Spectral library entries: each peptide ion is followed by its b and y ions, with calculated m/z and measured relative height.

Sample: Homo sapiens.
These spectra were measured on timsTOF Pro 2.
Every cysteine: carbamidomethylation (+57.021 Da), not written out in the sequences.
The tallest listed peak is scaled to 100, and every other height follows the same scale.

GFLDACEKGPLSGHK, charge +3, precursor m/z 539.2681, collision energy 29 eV
428.225	26	y4
556.779	98	y10²⁺
592.298	100	y11²⁺
649.812	35	y12²⁺
695.383	27	y7
706.354	54	y13²⁺
823.478	39	y8
952.521	43	y9

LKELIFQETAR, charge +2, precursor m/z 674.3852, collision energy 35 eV
347.204	81	y3
371.229	64	b3
597.397	40	b5
744.465	50	b6
751.373	100	y6
864.457	43	y7
977.541	83	y8
1106.584	72	y9

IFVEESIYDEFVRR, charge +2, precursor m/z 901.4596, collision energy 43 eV
261.160	87	b2
331.220	34	y2
430.288	33	y3
577.357	64	y4
706.399	100	y5
984.490	16	y7
1627.800	20	b13